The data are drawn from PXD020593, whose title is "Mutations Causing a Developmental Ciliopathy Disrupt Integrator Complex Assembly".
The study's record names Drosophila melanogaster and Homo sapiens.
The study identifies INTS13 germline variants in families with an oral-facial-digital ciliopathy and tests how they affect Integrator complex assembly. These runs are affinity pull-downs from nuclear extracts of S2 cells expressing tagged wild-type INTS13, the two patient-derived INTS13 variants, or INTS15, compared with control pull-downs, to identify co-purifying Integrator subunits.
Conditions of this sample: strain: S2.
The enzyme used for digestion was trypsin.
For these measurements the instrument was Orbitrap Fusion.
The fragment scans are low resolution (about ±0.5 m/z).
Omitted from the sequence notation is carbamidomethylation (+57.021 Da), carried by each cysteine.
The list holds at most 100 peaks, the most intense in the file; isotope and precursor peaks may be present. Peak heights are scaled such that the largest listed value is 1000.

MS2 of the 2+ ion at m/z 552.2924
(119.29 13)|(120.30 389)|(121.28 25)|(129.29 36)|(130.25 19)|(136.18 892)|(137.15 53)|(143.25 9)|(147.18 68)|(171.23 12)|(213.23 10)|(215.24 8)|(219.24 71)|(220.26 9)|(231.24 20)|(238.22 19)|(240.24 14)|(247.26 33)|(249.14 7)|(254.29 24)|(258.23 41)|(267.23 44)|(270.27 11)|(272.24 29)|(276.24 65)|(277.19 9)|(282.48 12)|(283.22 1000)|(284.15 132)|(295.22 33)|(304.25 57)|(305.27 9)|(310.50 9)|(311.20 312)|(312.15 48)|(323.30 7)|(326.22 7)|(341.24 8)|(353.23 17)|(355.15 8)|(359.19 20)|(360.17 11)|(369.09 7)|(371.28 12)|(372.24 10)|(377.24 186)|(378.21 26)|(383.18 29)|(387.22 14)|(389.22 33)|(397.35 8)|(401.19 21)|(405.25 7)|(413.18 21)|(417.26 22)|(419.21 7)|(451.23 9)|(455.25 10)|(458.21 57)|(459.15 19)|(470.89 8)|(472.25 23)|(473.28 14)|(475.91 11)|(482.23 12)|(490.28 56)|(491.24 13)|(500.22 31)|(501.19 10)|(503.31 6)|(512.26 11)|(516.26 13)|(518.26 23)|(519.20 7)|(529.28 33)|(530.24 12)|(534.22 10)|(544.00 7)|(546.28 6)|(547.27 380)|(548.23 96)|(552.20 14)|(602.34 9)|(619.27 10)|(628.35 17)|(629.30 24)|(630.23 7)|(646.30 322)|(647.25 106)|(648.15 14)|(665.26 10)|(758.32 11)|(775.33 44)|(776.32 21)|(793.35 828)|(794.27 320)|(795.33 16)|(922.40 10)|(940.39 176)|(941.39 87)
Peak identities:
147.18 → y1
276.24 → y2
377.24 → y3
490.28 → y4
547.27 → y5
646.30 → y6
793.35 → y7
940.39 → y8
311.20 → b2
458.21 → b3
258.23 → y2-H2O
472.25 → y4-H2O
629.30 → y6-NH3
775.33 → y7-H2O
283.22 → a2
120.30 → F immonium
378.21 → y3 iso1
459.15 → b3 iso1
491.24 → y4 iso1
548.23 → y5 iso1
630.23 → y6-NH3 iso1
647.25 → y6 iso1
794.27 → y7 iso1
941.39 → y8 iso1
Peptide call: YFFVGLTEK
Certainty: 0.99
Formula: C55H78N10O14
Intensity explained: 67%
Protein match: Integrator complex subunit 5 (omd, Q9VFS6)
Observed mass: 1102.570 Da
Stretches of unproven order: none